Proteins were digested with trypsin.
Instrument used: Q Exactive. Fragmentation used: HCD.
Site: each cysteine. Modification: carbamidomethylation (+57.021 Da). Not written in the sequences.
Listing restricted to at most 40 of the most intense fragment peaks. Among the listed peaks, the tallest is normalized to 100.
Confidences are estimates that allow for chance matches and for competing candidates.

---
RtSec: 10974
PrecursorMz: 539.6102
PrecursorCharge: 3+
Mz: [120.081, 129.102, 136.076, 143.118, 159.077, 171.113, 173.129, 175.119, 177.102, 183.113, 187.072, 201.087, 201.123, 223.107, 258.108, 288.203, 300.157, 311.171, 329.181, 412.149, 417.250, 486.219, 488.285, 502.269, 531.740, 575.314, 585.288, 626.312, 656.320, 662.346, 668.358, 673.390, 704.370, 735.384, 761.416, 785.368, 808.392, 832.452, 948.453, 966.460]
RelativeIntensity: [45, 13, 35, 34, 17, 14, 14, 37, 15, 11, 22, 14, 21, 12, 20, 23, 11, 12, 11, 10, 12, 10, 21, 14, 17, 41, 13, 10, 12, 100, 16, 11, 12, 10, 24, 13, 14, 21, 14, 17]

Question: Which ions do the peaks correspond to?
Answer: 175.119 [y(1)]; 288.203 [y(2)]; 417.250 [y(3)]; 488.285 [y(4)]; 575.314 [y(5)]; 662.346 [y(6)]; 761.416 [y(7)]; 832.452 [y(8)]; 187.072 [b(2)]; 258.108 [b(3)]; 486.219 [b(5)]; 585.288 [b(6)]; 656.320 [b(7)]; 785.368 [b(8)]; 159.077 [a(2)]; 143.118 [internal-AV-CO]; 171.113 [internal-AV]; 201.087 [internal-AE]; 300.157 [internal-AVE]

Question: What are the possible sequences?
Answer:
1. ADAVEVAEAVSSAELR [99%]

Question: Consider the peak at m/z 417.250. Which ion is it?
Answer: The ion y(3) accounts for m/z 417.250: the last 3 residues (ELR), charge 1+.

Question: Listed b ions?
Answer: b2, b3, b5, b6, b7 and b8.